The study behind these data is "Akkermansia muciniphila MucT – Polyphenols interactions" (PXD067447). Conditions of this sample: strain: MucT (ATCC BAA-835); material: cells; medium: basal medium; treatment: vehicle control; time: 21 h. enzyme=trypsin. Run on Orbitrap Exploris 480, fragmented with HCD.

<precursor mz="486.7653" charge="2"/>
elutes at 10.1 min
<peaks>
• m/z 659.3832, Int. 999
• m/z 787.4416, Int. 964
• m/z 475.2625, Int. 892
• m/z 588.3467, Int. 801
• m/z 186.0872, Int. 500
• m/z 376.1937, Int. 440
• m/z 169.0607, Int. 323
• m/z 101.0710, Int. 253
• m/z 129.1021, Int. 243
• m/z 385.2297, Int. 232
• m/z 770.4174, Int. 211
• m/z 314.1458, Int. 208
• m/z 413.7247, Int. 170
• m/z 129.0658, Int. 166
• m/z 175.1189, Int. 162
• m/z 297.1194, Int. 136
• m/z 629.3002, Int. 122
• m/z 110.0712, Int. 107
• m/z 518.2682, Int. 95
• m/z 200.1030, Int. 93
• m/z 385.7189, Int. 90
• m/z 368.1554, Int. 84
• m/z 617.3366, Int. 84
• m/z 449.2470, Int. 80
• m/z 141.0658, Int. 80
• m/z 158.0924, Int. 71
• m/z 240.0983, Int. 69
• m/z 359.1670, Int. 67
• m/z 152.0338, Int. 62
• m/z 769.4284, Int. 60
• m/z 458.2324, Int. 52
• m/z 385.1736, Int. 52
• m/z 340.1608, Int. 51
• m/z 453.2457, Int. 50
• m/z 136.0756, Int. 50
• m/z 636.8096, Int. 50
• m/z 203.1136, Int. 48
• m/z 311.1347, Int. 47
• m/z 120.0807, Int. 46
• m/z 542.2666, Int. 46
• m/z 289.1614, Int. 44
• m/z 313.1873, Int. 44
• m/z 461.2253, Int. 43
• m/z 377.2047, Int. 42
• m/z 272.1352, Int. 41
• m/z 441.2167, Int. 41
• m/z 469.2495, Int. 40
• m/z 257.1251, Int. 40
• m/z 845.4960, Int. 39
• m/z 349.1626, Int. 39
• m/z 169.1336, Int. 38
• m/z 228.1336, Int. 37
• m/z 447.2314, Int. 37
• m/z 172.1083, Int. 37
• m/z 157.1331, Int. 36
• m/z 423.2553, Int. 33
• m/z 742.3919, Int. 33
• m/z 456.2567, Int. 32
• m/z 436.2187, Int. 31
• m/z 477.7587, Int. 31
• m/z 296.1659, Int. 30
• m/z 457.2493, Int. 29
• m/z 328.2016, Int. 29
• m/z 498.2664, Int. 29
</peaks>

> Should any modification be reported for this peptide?
Modifications to report: none.

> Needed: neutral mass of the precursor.
971.516 Da, which is the difference m/z − 1.00728 multiplied by 2.

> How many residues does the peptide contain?
A total of 11 residues.

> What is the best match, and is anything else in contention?
AGGGLVAGQSR, probability 98%

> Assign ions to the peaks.
101.0710 -> a2, 129.0658 -> b2, 158.0924 -> a3, 175.1189 -> y1, 186.0872 -> b3, 228.1336 -> int(GGL), 257.1251 -> int(AGQ), 447.2314 -> y4, 477.7587 -> parent-H2O²⁺, 518.2682 -> y5, 617.3366 -> y6, 769.4284 -> y8-H2O, 770.4174 -> y8-NH3, 787.4416 -> y8